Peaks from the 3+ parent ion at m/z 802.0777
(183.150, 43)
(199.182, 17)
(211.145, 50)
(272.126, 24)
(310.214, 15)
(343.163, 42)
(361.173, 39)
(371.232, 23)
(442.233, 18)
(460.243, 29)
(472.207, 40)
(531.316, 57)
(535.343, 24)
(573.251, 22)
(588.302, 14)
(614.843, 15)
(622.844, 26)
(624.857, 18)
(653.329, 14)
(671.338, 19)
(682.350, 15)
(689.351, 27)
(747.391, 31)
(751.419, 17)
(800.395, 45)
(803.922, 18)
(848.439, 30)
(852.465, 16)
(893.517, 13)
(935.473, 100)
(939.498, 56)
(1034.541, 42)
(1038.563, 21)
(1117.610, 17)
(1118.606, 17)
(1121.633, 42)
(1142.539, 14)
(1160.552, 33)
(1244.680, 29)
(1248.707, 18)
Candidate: STTAVQTPTSGEPLVSTSEPLSSK (prob. 90%)
Mods: none | Theoretical neutral mass: 2403.2017 Da | Error: +4.0 ppm | Backbone bonds with an ion: 10 of 23 | Source protein: Leukosialin (SPN, P16150) | Species: Homo sapiens | Neutral mass: 2403.211 Da | Order taken from the database: S1-A4, P8-E12, P13-L14, S18-E19, P20-K24
Assignments: 935.473 (y(9)); 531.316 (y(5)); 211.145 (PL internal); 183.150 (PL-CO internal); 343.163 (b(4)-H2O); 1034.541 (y(10)); 472.207 (PTSGE internal); 361.173 (b(4)); 1160.552 (b(12)); 747.391 (y(7)); 848.439 (y(8)); 460.243 (b(5)); 1244.680 (y(12)); 689.351 (b(7)); 622.844 (y(12) 2+); 272.126 (b(3)-H2O); 671.338 (b(7)-H2O); 442.233 (b(5)-H2O); 310.214 (PLV internal); 1142.539 (b(12)-H2O); 588.302 (b(6))

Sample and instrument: Species: Homo sapiens. The sample: extract: whole proteome; method: triplex SILAC (light/medium/heavy), basic reversed-phase fractionation, Q Exactive; silac mix: light DMSO, medium lenalidomide 1 uM, heavy lenalidomide 10 uM; fraction: 21. The spectra were recorded with HCD fragmentation.